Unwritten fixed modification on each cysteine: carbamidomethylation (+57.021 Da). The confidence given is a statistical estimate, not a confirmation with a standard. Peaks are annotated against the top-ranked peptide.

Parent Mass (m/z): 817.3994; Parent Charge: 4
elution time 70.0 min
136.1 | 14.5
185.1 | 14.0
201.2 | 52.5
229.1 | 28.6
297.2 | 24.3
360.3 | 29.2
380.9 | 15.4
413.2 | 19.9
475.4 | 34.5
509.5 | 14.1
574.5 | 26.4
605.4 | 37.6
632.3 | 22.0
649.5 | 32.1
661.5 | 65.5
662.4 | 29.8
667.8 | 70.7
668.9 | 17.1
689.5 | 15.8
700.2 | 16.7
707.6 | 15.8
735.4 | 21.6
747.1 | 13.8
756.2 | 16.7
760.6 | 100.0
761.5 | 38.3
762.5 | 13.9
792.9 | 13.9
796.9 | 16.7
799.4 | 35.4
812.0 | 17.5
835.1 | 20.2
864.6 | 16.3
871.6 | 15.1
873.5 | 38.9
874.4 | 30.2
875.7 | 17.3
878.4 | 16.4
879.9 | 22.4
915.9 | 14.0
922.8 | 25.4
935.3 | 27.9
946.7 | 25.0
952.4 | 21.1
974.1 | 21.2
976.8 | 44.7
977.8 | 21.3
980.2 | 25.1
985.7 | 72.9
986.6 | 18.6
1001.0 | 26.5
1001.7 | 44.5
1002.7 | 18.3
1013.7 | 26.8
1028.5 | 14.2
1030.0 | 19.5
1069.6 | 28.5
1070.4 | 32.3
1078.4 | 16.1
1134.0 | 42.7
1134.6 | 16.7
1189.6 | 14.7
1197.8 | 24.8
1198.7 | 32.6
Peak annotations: 201.2 is a2 | 229.1 is b2 | 360.3 is y3 | 380.9 is y7++ | 413.2 is b4-H2O | 475.4 is y4 | 574.5 is y5 | 649.5 is y12++ | 661.5 is y6 | 662.4 is y6 isotope | 700.2 is y13++ | 760.6 is y7 | 761.5 is y7 isotope | 796.9 is y21+++ | 835.1 is b14++ | 864.6 is y16++ | 873.5 is y8 | 922.8 is y24+++ | 935.3 is b16++ | 976.8 is b17-H2O++ | 980.2 is y26+++ | 985.7 is b17++ | 1001.7 is y9 | 1002.7 is y9 isotope | 1013.7 is y27+++ | 1069.6 is b19++ | 1134.0 is b20++ | 1197.8 is b21++
Best hit: DLTTAETFHWEHAEAETPAQQIVSVN(deam)GRK
Confidence: fairly confident
Close rivals: n/a
Modified residues: deamidation on N26
Formula: C142H216N40O49
Error: +1.4 ppm
Cleavages seen: 16 of 28
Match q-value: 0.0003

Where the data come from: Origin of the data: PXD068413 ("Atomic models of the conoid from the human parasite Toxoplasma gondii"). The biological material was derived from Toxoplasma gondii. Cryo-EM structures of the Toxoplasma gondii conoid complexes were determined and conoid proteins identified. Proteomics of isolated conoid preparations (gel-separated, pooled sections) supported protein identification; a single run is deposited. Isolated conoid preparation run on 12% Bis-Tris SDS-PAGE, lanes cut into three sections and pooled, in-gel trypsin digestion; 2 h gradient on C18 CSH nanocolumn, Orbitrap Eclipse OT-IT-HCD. The digestion used trypsin. Data were collected on Orbitrap Eclipse. Fragment m/z values are accurate only to about 0.5.